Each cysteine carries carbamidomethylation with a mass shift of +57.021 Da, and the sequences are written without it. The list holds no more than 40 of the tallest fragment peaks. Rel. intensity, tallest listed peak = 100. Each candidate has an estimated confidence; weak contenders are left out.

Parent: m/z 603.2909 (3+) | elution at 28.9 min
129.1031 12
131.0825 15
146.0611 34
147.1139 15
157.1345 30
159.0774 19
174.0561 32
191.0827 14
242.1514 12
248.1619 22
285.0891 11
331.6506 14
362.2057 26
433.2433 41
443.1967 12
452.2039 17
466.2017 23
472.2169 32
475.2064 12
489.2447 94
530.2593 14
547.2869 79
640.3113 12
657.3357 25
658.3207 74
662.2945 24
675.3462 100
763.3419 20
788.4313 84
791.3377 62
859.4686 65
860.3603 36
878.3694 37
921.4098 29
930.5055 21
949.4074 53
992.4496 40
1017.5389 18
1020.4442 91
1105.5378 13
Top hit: GREEW[Trp->Kynurenin]ESAALQNANTK [probable, 90%]
Elemental formula: C74H118N24O29
Calculated mass: 1806.8497 Da
Mass error: +0.7 ppm
Matched intensity: 81%
Measured neutral mass: 1806.851 Da
Peak annotations:
129.1031 12 y(1)-H2O+
131.0825 15 internal-SA-CO
146.0611 34 ?
147.1139 15 y(1)+
157.1345 30 ?
159.0774 19 internal-SA
174.0561 32 ?
191.0827 14 ?
242.1514 12 internal-LQ
248.1619 22 y(2)+
285.0891 11 ?
331.6506 14 b(5)++
362.2057 26 y(3)+
433.2433 41 y(4)+
443.1967 12 ?
452.2039 17 ?
466.2017 23 b(8)-H2O++
472.2169 32 b(4)+
475.2064 12 b(8)++
489.2447 94 ?
530.2593 14 y(5)-NH3+
547.2869 79 y(5)+
640.3113 12 ?
657.3357 25 y(6)-H2O+
658.3207 74 y(6)-NH3+
662.2945 24 b(5)+
675.3462 100 y(6)+
763.3419 20 a(6)+
788.4313 84 y(7)+
791.3377 62 b(6)+
859.4686 65 y(8)+
860.3603 36 b(7)-H2O+
878.3694 37 b(7)+
921.4098 29 a(8)+
930.5055 21 y(9)+
949.4074 53 b(8)+
992.4496 40 a(9)+
1017.5389 18 y(10)+
1020.4442 91 b(9)+
1105.5378 13 ?

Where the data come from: Peptides were generated by digestion with trypsin. The fragmentation method was HCD, and the measurements were made on Orbitrap Exploris 480.